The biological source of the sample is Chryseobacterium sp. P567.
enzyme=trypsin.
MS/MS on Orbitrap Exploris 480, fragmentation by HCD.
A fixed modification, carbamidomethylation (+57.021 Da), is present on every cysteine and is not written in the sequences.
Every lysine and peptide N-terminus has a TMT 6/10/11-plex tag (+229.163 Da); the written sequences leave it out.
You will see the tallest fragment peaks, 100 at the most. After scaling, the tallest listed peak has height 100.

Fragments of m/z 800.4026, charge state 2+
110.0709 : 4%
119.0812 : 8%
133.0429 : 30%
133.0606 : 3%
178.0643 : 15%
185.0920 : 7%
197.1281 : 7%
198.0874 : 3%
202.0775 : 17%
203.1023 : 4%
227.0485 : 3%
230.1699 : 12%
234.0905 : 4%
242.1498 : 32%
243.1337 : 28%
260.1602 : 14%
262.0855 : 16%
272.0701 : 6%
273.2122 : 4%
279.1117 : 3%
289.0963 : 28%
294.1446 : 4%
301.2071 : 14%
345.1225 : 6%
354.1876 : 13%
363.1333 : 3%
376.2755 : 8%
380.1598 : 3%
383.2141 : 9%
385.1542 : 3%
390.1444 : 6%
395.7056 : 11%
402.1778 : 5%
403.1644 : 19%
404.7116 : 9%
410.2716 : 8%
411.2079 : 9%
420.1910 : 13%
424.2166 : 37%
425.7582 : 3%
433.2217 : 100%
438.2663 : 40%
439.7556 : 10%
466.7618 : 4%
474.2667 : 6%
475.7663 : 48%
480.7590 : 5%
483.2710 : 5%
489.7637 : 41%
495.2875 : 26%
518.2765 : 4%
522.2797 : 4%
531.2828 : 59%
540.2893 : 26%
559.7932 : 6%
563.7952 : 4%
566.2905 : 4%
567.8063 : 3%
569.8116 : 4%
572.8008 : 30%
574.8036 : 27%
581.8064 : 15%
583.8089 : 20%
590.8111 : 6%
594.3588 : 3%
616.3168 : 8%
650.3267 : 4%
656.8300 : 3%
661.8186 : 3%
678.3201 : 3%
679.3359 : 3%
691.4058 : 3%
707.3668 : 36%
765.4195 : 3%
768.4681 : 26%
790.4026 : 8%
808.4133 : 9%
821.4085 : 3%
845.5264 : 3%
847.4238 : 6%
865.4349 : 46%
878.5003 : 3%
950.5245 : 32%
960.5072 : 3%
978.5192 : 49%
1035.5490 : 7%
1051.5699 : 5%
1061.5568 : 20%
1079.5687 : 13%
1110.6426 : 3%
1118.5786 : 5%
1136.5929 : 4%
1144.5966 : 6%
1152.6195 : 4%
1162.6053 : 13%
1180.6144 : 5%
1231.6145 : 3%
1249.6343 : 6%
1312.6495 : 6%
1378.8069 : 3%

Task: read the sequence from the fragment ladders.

The precursor m/z of 800.4026 at charge 2+ translates to a neutral mass of 1598.791 Da.

Starting from a proton (1.007), the b series reads from the N-terminus:
b1 301.2071: +300.1998 = A with the terminal +229.16
b2 438.2663: +137.0592 = H
b3 495.2875: +57.0212 = G
b5 707.3668: +212.0793 = possibly D + P (order not shown)
b6 808.4133: +101.0465 = T
b7 865.4349: +57.0216 = G
b8 978.5192: +113.0843 = L/I
b9 1079.5687: +101.0495 = T
b10 1180.6144: +101.0457 = T
The last b ion falls 401.17 short of MH+ minus water, which corresponds to an unassigned stretch

The steps fix AHG<212.0793>TGLTT<401.17>, where a mass stands for residues that they leave open. L is written for L/I.

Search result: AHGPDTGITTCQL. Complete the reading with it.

Gap 212.0793 -> PD (212.080)
Gap 401.17 -> C(cam)QL (401.173)
Peptide mass: 1598.793 Da (calculated).

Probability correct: 0.99
Assignments:
  110.0709 imm. H
  133.0429 imm. C(cam)
  185.0920 int(TT-H2O)
  203.1023 int(TT)
  230.1699 intact tag
  234.0905 int(TC-CO)
  242.1498 y2-H2O+
  243.1337 y2-NH3+
  260.1602 y2+
  262.0855 int(TC)
  273.2122 a1+
  289.0963 int(CQ)
  301.2071 b1+
  345.1225 int(TTC-H2O)
  363.1333 int(TTC)
  390.1444 int(TCQ)
  395.7056 b6-H2O++
  402.1778 y3-H2O+
  403.1644 y3-NH3+
  404.7116 b6++
  410.2716 a2+
  420.1910 y3+
  424.2166 b7-H2O++
  433.2217 b7++
  438.2663 b2+
  480.7590 b8-H2O++
  489.7637 b8++
  495.2875 b3+
  531.2828 b9-H2O++
  540.2893 b9++
  581.8064 b10-H2O++
  590.8111 b10++
  661.8186 b11-H2O++
  707.3668 b5+
  790.4026 b6-H2O+
  808.4133 b6+
  847.4238 b7-H2O+
  865.4349 b7+
  950.5245 a8+
  960.5072 b8-H2O+
  978.5192 b8+
  1051.5699 a9+
  1061.5568 b9-H2O+
  1079.5687 b9+
  1152.6195 a10+
  1162.6053 b10-H2O+
  1180.6144 b10+